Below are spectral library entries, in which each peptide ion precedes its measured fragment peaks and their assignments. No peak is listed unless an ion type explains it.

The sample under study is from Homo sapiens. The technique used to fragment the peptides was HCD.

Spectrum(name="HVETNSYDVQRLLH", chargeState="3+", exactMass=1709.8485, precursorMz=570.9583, peak_list=[(110.072, 95, "Imm-H"), (136.076, 95, "Imm-Y"), (156.077, 100, "y1"), (201.123, 19, "internal VE-CO"), (209.140, 49, "a2"), (229.118, 11, "internal VE"), (237.135, 45, "b2"), (269.160, 10, "y2"), (383.239, 17, "y6²⁺"), (565.281, 11, "precursor-NH3³⁺"), (665.314, 14, "b11²⁺"), (666.402, 17, "y5"), (668.299, 13, "b6"), (721.854, 25, "b12²⁺"), (728.860, 10, "y12-H2O²⁺"), (729.364, 15, "y12-H2O²⁺ M+1"), (737.867, 17, "y12²⁺"), (778.397, 19, "b13²⁺"), (787.396, 11, "y13²⁺"), (880.499, 23, "y7")])
How sure: confident, 99%